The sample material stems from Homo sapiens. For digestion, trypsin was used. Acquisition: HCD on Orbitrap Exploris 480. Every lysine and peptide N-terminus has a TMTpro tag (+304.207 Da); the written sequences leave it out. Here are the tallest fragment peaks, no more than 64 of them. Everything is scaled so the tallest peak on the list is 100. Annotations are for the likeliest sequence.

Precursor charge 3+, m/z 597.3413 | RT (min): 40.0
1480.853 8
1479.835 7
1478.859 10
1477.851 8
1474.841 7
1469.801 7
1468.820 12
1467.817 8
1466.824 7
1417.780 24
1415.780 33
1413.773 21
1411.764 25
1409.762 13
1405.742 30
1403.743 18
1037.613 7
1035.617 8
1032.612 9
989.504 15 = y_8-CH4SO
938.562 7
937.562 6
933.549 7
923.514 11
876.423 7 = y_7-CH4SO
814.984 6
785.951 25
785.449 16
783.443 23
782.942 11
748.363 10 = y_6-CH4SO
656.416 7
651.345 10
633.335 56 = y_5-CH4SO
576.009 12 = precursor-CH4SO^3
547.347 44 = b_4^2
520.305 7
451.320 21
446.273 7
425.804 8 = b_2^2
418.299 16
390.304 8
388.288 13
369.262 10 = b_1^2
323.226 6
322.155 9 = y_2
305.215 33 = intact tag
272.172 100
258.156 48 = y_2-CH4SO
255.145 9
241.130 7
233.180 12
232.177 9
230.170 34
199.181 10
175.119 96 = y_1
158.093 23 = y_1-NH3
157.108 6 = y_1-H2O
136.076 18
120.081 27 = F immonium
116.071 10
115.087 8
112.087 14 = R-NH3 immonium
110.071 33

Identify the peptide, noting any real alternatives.
1. KLQDVFEM[Oxidation]R (prob. 0.99)

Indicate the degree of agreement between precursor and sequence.
The deviation from the calculated m/z of 597.3424 is -1.8 ppm.

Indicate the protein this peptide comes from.
Bromodomain-containing protein 4 (BRD4, O60885), residues 445 to 453 (shared; other genes: 1).

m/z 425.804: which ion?
The signal at m/z 425.804 corresponds to b_2^2, namely the first 2 residues (KL), charge 2+.

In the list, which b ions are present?
b1, b2 and b4.